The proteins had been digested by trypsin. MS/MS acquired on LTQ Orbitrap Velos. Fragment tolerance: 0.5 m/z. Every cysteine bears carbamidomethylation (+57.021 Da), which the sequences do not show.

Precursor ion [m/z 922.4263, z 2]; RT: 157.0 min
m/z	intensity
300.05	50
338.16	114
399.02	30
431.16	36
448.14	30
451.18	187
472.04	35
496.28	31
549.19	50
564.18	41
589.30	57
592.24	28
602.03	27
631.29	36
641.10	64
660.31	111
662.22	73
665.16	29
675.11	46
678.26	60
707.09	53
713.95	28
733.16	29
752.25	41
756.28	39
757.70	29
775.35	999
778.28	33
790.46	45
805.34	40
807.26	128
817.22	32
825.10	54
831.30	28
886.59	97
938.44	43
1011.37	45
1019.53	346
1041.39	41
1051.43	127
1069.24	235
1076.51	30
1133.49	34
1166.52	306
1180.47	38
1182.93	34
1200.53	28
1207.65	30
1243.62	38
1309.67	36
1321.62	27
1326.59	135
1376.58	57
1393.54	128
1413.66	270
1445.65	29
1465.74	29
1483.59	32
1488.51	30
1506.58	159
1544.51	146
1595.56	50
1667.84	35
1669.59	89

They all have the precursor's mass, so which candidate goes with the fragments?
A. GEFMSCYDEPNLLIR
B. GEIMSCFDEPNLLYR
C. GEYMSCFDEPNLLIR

The answer is B. How many b and y ions does each candidate match? 2 for A, 18 for B and 1 for C.

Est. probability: 99%
Peak identities: y6 775.35, y8 1019.53, y9 1166.52, y11 1413.66, b9 1069.24, y3 451.18, b13 1506.58, y12 1544.51, y10 1326.59, b7-H2O 807.26, b12 1393.54, b9-H2O 1051.43, y2 338.16, y5-H2O or b6-H2O 660.31, y7-H2O 886.59, b14 1669.59, b12-NH3 1376.58, b7 825.10, b3 300.05, a9 1041.39, y4 564.18, b4 431.16, b13-H2O 1488.51